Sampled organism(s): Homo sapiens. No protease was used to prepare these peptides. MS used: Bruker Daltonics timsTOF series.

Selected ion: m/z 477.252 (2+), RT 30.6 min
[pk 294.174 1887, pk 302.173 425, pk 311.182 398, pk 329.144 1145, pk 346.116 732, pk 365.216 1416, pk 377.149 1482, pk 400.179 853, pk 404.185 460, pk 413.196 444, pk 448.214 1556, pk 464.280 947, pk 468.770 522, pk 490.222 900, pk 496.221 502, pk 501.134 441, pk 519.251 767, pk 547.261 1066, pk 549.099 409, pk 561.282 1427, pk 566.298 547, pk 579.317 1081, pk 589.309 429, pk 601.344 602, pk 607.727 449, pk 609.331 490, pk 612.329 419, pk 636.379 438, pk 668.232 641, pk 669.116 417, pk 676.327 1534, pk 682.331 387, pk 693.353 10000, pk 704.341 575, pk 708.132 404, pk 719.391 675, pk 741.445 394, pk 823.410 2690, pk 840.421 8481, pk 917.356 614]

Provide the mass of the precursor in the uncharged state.
(m/z − 1.00728) × 2 = 952.489 Da.

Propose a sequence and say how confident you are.
IFNDVAKF
Confidence: 98%

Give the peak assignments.
294.17 y2, 329.14 internal NDV, 365.22 y3, 377.15 internal FND, 400.18 internal NDVA, 464.28 y4, 490.22 b4, 561.28 y5-H2O, 579.32 y5, 589.31 b5, 676.33 y6-NH3, 693.35 y6, 823.41 y7-NH3, 840.42 y7

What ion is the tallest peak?
m/z 693.353 = y6; the last 6 residues (NDVAKF), charge 1+.

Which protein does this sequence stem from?
CKLF-like MARVEL transmembrane domain-containing protein 3 (CMTM3, Q96MX0), residues 150 to 157.